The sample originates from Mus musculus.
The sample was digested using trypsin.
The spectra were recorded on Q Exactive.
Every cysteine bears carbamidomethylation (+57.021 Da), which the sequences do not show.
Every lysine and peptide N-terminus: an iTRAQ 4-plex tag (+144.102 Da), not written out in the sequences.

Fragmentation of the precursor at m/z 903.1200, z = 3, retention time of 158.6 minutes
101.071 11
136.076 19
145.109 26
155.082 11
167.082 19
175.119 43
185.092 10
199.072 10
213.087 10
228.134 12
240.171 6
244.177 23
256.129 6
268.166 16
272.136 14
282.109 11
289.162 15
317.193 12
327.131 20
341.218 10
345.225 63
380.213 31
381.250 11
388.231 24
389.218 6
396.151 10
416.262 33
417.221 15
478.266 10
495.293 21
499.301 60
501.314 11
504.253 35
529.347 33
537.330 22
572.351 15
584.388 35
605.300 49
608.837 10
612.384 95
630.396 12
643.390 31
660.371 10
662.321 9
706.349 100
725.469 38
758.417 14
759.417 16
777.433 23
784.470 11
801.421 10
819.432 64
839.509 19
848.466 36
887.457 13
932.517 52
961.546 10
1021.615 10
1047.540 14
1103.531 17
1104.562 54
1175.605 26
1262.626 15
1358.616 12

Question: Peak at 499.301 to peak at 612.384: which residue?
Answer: Gap of 113.083 observed, consistent with residue mass 113.084 for leucine or isoleucine (L/I).

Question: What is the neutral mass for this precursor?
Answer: The value is 2706.338 Da, the product of (m/z − 1.00728) and 3.

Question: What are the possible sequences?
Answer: VTPGILNLS[+79.9663]PDNSAGDLLTTSQNR
Confidence: near certain

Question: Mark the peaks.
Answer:
y1+ 175.119
y2+ 289.162
y3+ 417.221
y4+ 504.253
y5+ 605.300
y6+ 706.349
y7+ 819.432
y8+ 932.517
y9+ 1047.540
y10+ 1104.562
y11+ 1175.605
y12+ 1262.626
b1+ 244.177
b2+ 345.225
b4+ 499.301
b5+ 612.384
b6+ 725.469
b7+ 839.509
y2-NH3+ 272.136
y7-H2O+ 801.421
b9-H3PO4+ 1021.615
a5+ 584.388
internal PG 155.082
internal PD-CO 185.092
internal PD 213.087
internal LN 228.134
internal TPG 256.129
internal PGI 268.166
internal PDN 327.131
internal ILN 341.218
internal PGIL 381.250
internal PGILN 495.293
imm Q 101.071
intact tag 145.109

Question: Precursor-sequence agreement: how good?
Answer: Theory gives m/z 903.1189; the error is then +1.3 ppm.

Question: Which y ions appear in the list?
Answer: y1, y2, y3, y4, y5, y6, y7, y8, y9, y10, y11 and y12.

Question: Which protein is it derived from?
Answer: NAC-alpha domain-containing protein 1 (Nacad, Q5SWP3), residues 1117 to 1140.